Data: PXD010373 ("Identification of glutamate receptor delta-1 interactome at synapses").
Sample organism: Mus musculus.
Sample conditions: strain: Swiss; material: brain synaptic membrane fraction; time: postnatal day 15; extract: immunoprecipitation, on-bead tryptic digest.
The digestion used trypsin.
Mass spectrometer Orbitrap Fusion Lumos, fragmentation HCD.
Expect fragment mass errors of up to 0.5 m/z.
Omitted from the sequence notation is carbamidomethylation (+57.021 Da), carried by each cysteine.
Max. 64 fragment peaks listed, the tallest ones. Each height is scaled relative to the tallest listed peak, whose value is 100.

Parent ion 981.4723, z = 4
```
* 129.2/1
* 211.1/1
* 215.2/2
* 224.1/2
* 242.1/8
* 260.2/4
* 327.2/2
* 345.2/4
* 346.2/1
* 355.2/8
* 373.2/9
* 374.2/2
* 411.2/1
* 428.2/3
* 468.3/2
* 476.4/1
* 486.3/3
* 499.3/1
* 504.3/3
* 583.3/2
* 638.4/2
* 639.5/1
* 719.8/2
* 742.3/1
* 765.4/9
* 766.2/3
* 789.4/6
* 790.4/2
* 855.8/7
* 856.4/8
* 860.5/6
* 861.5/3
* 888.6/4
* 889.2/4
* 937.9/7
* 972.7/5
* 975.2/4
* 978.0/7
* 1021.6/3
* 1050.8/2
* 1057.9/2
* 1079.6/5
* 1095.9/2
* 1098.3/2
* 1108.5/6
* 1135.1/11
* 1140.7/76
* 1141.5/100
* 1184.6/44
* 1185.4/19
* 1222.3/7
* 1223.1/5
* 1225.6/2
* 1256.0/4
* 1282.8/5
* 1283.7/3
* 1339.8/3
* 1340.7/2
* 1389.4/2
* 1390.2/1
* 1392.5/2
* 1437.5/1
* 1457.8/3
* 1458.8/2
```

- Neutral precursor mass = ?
  3921.860 Da. Working: subtract the proton mass 1.00728 from the m/z, then multiply by 4.

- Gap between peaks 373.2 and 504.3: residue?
  The separation is 131.1, consistent with methionine (M) at residue mass 131.0.

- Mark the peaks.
  y6 = 638.4, y23^2 = 1282.8, y24^2 +N = 1339.8, y26^2 +HV = 1457.8, y30^3 = 1108.5, y32^3 +MP = 1184.6, b3 +AST = 260.2, b4 +I = 373.2, b5 +M = 504.3, b3-H2O = 242.1, b4-H2O = 355.2, b5-H2O = 486.3, b4+i = 374.2

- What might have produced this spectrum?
  ASTIMPSSSFHVNPTSSEDLRKIPDNNPFDATAGYR
Probability: 0.99
Lower-ranked matches: none

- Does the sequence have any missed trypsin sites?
  The count is 2, after R21 and K22.

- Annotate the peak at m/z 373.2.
  The annotation at m/z 373.2 is b4, which stands for the first 4 residues (ASTI), charge 1+.

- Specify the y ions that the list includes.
  y6, y23, y24, y26, y30 and y32.